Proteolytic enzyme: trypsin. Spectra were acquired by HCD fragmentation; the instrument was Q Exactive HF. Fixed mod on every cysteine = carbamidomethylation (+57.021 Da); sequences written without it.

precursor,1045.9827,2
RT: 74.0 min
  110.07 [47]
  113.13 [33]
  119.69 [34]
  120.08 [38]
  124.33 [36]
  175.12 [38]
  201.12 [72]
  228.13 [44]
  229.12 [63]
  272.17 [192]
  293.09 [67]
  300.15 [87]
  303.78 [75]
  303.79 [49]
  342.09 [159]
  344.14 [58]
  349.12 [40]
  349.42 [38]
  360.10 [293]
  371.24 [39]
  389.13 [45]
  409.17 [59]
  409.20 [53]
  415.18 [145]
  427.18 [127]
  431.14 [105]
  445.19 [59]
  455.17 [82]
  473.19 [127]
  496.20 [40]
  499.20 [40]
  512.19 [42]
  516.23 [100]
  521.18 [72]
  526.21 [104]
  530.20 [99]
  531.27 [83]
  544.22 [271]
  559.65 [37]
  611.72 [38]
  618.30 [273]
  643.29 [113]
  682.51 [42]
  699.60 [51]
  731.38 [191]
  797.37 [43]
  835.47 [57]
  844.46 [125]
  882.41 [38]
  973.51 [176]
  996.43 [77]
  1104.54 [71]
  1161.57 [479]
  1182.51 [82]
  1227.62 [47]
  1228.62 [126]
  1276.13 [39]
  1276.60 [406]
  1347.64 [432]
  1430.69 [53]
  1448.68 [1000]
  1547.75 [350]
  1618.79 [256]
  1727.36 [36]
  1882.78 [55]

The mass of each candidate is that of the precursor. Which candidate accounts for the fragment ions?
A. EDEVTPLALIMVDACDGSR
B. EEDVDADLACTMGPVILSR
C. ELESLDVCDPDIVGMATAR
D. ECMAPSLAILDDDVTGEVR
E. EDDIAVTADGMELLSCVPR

Answer: E
Matching the b and y ions to the spectrum gives 3 for A, 3 for B, 1 for C, 1 for D and 19 for E.

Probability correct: 99%
Assignments: y13 = 1448.68 | y10 = 1161.57 | y12 = 1347.64 | y11 = 1276.60 | y14 = 1547.75 | b3 = 360.10 | y5 = 618.30 | b5 = 544.22 | y15 = 1618.79 | y2 = 272.17 | y6 = 731.38 | y8 = 973.51 | b3-H2O = 342.09 | DDIA internal = 415.18 | b4 = 473.19 | y7 = 844.46 | b6 = 643.29 | b5-H2O = 526.21 | a5 = 516.23 | DIA internal = 300.15 | y4 = 531.27 | b4-H2O = 455.17 | VT internal = 201.12 | y9 = 1104.54 | DI internal = 229.12 | a4 = 445.19 | DDI internal = 344.14 | y13-H2O = 1430.69 | b8-H2O = 797.37 | y3 = 371.24 | y1 = 175.12